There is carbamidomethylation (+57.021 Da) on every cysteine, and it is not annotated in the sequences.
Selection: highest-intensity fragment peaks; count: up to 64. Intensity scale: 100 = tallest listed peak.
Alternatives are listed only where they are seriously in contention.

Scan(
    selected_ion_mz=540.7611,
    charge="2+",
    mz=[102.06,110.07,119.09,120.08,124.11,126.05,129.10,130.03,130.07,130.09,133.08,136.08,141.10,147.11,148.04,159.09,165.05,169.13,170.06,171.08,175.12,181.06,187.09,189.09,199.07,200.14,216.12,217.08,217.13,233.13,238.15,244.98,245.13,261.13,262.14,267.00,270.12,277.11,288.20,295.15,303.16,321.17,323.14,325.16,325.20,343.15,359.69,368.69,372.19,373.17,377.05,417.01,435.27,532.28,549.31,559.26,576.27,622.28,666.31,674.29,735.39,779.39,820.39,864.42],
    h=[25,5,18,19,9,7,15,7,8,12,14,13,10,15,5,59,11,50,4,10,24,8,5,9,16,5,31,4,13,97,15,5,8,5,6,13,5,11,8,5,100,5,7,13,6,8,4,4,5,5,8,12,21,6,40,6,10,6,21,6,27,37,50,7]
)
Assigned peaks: a1 (102.06); F immonium (120.08); W immonium (159.09); y1 (175.12); a2 (189.09); b2-H2O (199.07); b2 (217.08); y2 (288.20); y5-NH3²⁺ (359.69); y3 (435.27); y4-NH3 (532.28); y4 (549.31); y5 (735.39)
Call: ESEWNFLR (firm, 99%)
PTMs: none; Formula: C49H69N13O15; Error: +3.7 ppm; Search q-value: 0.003; Source protein: GPI-anchor transamidase subunit (DASC09_002020, A0AAV5QDQ2); Residues: 69-76; Neutral mass: 1079.508 Da

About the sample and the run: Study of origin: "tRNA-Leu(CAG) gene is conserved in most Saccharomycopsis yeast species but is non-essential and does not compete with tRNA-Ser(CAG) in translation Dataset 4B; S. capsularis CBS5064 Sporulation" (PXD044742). The material is from Saccharomycopsis capsularis. Conditions of this sample: strain: CBS 5064; material: cells; treatment: sporulation conditions; medium: YM agar; time: 24 days at 25 °C. The digesting enzyme was trypsin. Mass spectrometer used: Q Exactive. Peaks come from MaxQuant's processed lists, in which most multiply charged fragments are given as 1+.